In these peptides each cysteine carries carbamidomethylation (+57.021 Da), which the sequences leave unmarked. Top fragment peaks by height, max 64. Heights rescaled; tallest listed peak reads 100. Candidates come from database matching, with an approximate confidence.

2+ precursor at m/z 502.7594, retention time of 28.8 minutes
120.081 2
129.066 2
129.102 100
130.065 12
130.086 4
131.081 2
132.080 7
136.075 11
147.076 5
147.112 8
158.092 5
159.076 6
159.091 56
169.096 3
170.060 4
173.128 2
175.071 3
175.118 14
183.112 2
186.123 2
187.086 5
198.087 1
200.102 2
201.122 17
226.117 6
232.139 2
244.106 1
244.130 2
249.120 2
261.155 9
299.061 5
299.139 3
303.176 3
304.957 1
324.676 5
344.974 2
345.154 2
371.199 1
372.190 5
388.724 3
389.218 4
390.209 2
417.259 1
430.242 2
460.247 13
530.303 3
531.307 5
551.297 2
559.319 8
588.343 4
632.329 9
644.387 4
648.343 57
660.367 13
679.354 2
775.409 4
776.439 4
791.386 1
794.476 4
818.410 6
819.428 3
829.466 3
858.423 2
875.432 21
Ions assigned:
- y1, 147.11
- y2, 261.16
- y3, 389.22
- y4, 460.25
- y5, 559.32
- y6, 660.37
- b2, 159.08
- b3, 345.15
- b8, 858.42
- y1-H2O, 129.10
- y1-NH3, 130.09
- y2-NH3, 244.13
- y3-NH3, 372.19
- a2, 131.08
- immonium W, 159.09
ID: TGWTVAQNK
ID confidence: 0.99
Mods: none
Formula: C44H69N13O14
Matched intensity: 46%
Cleavages seen: 7 of 8
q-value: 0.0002
From protein: KAT8 regulatory NSL complex subunit 3 (Kansl3, A2RSY1)
Position in protein: 130-138
Species: Mus musculus
Order taken from the database: T1-G2

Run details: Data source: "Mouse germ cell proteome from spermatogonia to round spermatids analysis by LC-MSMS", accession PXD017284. organism=Mus musculus. The sample: material: male germ cells; fraction: fraction 3. Proteolysis: trypsin. Spectra were acquired by HCD fragmentation; the instrument was Q Exactive HF.